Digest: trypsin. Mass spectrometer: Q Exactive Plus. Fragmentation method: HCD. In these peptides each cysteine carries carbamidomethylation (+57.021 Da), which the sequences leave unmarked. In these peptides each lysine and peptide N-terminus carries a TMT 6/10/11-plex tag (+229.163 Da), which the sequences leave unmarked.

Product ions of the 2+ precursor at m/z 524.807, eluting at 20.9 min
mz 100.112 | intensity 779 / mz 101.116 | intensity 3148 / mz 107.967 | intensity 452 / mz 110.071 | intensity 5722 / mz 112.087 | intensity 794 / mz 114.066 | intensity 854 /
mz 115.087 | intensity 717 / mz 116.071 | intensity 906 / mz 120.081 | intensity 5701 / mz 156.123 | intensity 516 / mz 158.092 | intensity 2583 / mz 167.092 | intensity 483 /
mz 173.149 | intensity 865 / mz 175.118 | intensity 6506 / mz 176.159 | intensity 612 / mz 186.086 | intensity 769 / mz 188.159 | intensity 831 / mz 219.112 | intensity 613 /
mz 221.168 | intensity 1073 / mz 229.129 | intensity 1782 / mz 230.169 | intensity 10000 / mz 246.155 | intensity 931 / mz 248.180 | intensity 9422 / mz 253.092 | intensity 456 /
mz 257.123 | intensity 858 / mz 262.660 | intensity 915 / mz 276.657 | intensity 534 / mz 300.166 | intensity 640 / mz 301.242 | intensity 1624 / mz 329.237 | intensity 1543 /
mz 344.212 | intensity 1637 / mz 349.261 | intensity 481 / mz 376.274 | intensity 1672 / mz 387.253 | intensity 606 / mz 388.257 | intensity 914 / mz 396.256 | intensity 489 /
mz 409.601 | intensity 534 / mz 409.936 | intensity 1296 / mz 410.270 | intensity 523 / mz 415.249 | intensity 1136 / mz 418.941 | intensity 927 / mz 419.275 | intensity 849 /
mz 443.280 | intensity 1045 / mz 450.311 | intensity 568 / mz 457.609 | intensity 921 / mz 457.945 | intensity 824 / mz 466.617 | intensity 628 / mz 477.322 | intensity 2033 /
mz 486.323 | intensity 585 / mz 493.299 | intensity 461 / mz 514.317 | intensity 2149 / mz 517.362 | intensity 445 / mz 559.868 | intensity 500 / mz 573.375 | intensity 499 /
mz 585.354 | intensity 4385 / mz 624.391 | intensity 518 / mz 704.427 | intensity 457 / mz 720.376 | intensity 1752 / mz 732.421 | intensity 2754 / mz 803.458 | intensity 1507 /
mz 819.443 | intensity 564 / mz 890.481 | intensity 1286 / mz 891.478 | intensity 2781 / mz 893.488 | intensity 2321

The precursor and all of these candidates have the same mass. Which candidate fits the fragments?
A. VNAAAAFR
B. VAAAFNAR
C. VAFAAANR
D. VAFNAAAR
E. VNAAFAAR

E, VNAAFAAR. b and y ions that find a matching peak: 6 for A, 5 for B, 3 for C, 6 for D and 9 for E.

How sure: 99%
Peak assignments: cleaved tag at 230.169, y1 at 175.118, imm F at 120.081, b4 at 585.354, b5 at 732.421, y1-NH3 at 158.092, b3 at 514.317, y2-NH3 at 229.129, y7 at 720.376, a1 at 301.242, b1 at 329.237, b6 at 803.458, b2 at 443.280, y2 at 246.155, int NAA at 257.123, imm R-NH3 at 112.087, y3-NH3 at 300.166, a3 at 486.323, a5 at 704.427